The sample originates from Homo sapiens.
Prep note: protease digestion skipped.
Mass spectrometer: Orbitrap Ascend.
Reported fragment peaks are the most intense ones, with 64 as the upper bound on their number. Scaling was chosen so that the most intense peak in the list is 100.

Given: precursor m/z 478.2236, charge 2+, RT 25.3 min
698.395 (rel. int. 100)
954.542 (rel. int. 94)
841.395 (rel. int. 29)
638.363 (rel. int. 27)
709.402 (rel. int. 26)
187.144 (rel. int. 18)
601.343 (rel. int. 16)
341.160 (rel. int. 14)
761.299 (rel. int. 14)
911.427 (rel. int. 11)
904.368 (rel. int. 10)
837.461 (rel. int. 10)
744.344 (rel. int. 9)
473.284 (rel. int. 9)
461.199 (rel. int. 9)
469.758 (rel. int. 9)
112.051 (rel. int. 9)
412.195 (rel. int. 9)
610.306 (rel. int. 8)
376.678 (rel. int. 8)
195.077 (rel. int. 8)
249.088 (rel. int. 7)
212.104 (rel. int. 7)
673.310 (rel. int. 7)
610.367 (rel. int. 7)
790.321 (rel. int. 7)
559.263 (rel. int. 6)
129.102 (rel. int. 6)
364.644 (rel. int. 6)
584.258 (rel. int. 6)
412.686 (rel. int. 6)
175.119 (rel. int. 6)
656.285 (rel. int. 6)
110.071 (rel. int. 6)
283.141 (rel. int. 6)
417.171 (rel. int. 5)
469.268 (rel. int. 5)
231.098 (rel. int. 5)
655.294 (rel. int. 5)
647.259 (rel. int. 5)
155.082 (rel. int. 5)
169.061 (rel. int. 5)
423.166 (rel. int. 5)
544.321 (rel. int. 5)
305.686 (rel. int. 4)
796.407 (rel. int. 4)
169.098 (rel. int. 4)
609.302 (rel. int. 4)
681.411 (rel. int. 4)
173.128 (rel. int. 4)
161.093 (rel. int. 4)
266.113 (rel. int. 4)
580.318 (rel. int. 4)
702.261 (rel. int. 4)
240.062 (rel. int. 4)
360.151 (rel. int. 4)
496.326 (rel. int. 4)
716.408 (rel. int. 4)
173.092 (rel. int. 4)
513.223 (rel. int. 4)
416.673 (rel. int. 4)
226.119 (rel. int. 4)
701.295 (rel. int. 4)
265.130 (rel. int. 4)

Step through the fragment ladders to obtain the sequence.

Precursor (2+) at m/z 478.2236: neutral mass 954.433 Da.

y-ion ladder, read starting at the C-terminus, from H2O plus a proton (19.018):
y2 161.093: +142.075 = tentatively A + A
y4 412.195: +251.102 = possibly H + N
y5 559.263: +147.068 = F
y6 673.310: +114.047 = N
y7 744.344: +71.034 = A
y8 841.395: +97.051 = P
Last y ion to whole peptide (MH+): 114.04 = N

b ions read from the N-terminal end; the starting point is a proton (1.007):
b2 212.104: +211.097 = possibly N + P
b3 283.141: +71.037 = A

Together the steps give NPANF[251.102 Da][142.075 Da], with each open stretch written as its mass.

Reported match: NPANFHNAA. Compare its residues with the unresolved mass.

251.102 = HN (calculated 251.102)
142.075 = AA (calculated 142.074)
Peptide mass: 954.431 Da (calculated).

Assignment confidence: 0.99
Marked peaks: y8 (841.395) | b6(2+) (341.160) | y7 (744.344) | y4 (412.195) | b2-NH3 (195.077) | b2 (212.104) | y6 (673.310) | y5 (559.263) | y8-NH3(2+) (412.686) | y6-NH3 (656.285) | H immonium (110.071) | b3 (283.141) | y2 (161.093) | b3-NH3 (266.113) | b3-H2O (265.130)